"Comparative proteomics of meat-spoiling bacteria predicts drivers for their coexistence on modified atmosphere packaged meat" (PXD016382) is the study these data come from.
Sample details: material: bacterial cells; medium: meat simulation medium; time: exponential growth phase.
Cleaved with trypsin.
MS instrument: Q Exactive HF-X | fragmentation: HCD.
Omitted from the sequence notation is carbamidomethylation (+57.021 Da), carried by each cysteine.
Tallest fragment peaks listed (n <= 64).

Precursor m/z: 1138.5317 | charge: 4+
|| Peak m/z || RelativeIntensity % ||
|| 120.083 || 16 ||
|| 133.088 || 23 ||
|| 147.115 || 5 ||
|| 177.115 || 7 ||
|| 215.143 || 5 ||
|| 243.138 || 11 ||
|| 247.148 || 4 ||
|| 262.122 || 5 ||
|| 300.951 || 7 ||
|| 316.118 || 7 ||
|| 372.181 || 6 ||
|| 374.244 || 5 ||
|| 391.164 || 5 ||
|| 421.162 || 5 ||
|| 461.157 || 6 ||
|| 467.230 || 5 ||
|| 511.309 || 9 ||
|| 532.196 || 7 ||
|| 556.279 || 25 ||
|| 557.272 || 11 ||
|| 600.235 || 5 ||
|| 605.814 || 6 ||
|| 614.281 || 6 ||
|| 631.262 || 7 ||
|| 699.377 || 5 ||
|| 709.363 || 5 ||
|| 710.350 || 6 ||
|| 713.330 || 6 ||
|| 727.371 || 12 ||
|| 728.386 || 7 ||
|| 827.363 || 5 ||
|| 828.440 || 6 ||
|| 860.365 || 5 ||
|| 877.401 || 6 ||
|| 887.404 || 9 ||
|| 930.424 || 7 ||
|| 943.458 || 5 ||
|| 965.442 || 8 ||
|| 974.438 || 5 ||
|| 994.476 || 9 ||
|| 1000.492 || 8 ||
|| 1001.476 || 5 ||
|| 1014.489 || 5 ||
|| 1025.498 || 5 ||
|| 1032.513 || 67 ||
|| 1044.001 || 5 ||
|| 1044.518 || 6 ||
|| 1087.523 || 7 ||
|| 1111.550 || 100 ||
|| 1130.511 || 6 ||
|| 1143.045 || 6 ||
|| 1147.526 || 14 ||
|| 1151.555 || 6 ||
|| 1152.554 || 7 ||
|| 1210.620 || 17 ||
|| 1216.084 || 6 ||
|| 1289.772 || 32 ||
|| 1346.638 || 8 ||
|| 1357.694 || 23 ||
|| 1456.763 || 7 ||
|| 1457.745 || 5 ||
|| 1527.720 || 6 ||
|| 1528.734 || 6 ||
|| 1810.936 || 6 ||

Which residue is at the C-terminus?
Lysine, K.

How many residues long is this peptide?
Residue count: 40.

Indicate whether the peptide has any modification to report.
The answer is yes: oxidation on M10.

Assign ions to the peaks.
147.115 [y1], 374.244 [y3], 511.309 [y4], 828.440 [y6], 943.458 [y7], 1014.489 [y8], 1111.550 [y9], 556.279 [y9^2], 1210.620 [y10], 605.814 [y10^2], 1357.694 [y11], 1456.763 [y12], 994.476 [y17^2], 1044.001 [y18^2], 1087.523 [y19^2], 1151.555 [y20^2], 1216.084 [y21^2], 1346.638 [y23^2], 243.138 [b2], 372.181 [b3], 614.281 [b6], 727.371 [b7], 887.404 [b8], 1000.492 [b9], 1147.526 [b10], 1143.045 [y20-NH3^2], 709.363 [b7-H2O], 710.350 [b7-NH3], 1130.511 [b10-NH3], 215.143 [a2], 699.377 [a7], 247.148 [int. VF], 262.122 [int. NF], 316.118 [int. EEG], 391.164 [int. NFE], 421.162 [int. CLM[+15.9949]], 461.157 [int. SEDE], 120.083 [F immonium]

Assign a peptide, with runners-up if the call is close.
IEEGQGLCLM[+15.9949]GPSEDNLNFEQSVSEDEAVFVPADMWHNIK
Match confidence: very strong, 99%

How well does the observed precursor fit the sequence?
Taking 1138.5161 as the calculated m/z, the error equals +13.7 ppm.

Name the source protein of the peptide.
Cupin type-2 domain-containing protein (BN424_mp0067, A0A1Z5AYQ9, Carnobacterium maltaromaticum), residues 64 to 103.

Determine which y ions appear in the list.
y1, y3, y4, y6, y7, y8, y9, y10, y11, y12, y17, y18, y19, y20, y21 and y23.